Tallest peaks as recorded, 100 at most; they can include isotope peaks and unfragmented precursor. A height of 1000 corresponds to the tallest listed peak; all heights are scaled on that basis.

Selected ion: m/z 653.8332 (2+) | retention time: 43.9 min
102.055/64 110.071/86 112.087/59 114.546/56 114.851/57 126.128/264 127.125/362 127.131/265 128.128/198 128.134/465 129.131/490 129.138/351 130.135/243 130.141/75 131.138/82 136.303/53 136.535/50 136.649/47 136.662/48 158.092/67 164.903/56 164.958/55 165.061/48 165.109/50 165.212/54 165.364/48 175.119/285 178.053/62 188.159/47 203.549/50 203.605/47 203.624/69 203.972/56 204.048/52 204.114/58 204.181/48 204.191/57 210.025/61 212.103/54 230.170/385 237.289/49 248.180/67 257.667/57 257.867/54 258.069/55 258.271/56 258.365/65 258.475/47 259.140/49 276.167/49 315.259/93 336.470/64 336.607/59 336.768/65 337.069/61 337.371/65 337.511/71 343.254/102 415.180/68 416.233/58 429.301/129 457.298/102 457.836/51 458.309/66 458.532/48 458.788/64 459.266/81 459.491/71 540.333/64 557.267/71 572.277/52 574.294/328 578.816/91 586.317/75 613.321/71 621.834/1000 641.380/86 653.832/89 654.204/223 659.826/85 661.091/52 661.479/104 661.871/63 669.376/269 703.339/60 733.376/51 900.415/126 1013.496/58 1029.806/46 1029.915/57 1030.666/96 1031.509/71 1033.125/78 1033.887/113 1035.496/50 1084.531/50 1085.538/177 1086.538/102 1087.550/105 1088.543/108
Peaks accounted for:
m/z 175.119: y1 +R
m/z 276.167: y2 +T
m/z 574.294: y5 +PNS
m/z 703.339: y6 +E
m/z 343.254: b1 +(+229.16)-L
m/z 457.298: b2 +N
m/z 733.376: b4 +M(+15.99)E
m/z 1031.509: b7 +PNS
m/z 158.092: y1-NH3
m/z 259.140: y2-NH3
m/z 557.267: y5-NH3
m/z 900.415: y8-CH4SO
m/z 540.333: b3-CH4SO
m/z 586.317: b3-H2O
m/z 669.376: b4-CH4SO
m/z 1013.496: b7-H2O
m/z 315.259: a1
m/z 429.301: a2
m/z 621.834: parent-CH4SO 2+
m/z 653.832: parent 2+
m/z 102.055: Imm-E
m/z 112.087: Imm-R-NH3
m/z 230.170: whole tag
m/z 126.128: reporter ion
m/z 127.125: reporter ion
m/z 127.131: reporter ion
m/z 128.128: reporter ion
m/z 128.134: reporter ion
m/z 129.131: reporter ion
m/z 129.138: reporter ion
m/z 130.135: reporter ion
m/z 130.141: reporter ion
m/z 131.138: reporter ion
Candidate: (+229.16)-LNM(+15.99)EPNSTR
Match confidence: near certain
Backbone bonds with an ion: 6 of 8
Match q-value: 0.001
Protein: Tumor-associated glycoprotein E4 (Pvr, Q60977)
Observed mass: 1305.652 Da

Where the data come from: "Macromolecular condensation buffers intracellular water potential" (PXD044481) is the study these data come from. Sample origin: Mus musculus. The sample: material: primary lung fibroblasts; tmt channels: control, hypoosmotic, hyperosmotic, low temperature, high temperature (duplicates) mixed in one run. The digesting enzyme was trypsin. Mass spectrometer Q Exactive, fragmentation HCD.